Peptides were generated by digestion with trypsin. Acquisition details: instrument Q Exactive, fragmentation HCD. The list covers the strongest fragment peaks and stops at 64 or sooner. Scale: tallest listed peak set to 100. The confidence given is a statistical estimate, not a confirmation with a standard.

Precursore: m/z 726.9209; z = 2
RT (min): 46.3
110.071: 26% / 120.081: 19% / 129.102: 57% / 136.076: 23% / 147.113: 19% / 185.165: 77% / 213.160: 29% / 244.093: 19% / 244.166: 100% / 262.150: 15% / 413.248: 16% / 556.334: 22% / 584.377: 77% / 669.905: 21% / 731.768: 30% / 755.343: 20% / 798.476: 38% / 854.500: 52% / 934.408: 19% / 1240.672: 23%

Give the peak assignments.
129.102 = y1-18 | 147.113 = y1 | 185.165 = a2 | 213.160 = b2 | 244.166 = y2 | 413.248 = b4 | 556.334 = y9^2 | 798.476 = y7 | 1240.672 = y10

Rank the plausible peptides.
VLEAK(gg)ELALQPK
ID confidence: 98%
Could also be: none

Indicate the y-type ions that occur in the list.
y1, y2, y7, y9 and y10.